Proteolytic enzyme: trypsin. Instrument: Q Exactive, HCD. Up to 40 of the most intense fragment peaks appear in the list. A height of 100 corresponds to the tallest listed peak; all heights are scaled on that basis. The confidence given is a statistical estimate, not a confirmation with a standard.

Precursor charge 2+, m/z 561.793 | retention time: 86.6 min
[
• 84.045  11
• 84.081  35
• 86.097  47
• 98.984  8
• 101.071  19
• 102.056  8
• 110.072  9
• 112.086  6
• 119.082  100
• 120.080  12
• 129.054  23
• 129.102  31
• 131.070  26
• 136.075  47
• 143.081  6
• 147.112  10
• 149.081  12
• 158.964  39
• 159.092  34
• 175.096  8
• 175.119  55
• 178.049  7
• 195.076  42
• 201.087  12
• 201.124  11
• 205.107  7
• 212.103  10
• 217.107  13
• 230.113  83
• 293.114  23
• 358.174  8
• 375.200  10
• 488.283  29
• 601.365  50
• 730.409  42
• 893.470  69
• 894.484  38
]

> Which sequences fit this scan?
- TQYELIAQ(deam)R (confidence 0.98)

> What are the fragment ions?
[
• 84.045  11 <immonium E-H2O>
• 84.081  35 <none>
• 86.097  47 <immonium L/I>
• 98.984  8 <none>
• 101.071  19 <immonium Q>
• 102.056  8 <immonium E>
• 110.072  9 <none>
• 112.086  6 <immonium R-NH3>
• 119.082  100 <none>
• 120.080  12 <none>
• 129.054  23 <none>
• 129.102  31 <none>
• 131.070  26 <none>
• 136.075  47 <immonium Y>
• 143.081  6 <none>
• 147.112  10 <none>
• 149.081  12 <none>
• 158.964  39 <none>
• 159.092  34 <none>
• 175.096  8 <none>
• 175.119  55 <y1>
• 178.049  7 <none>
• 195.076  42 <none>
• 201.087  12 <internal AQ(deam)>
• 201.124  11 <none>
• 205.107  7 <none>
• 212.103  10 <b2-H2O>
• 217.107  13 <none>
• 230.113  83 <b2>
• 293.114  23 <internal YE>
• 358.174  8 <y3-NH3>
• 375.200  10 <y3>
• 488.283  29 <y4>
• 601.365  50 <y5>
• 730.409  42 <y6>
• 893.470  69 <y7>
• 894.484  38 <none>
]

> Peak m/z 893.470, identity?
At m/z 893.470 the ion is y7, which denotes the last 7 residues (YELIAQR), charge 1+.

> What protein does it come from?
Keratin, type II cytoskeletal 1b (KRT77, Q7Z794), residues 340 to 348.

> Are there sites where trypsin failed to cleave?
There are none.

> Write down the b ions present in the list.
b2.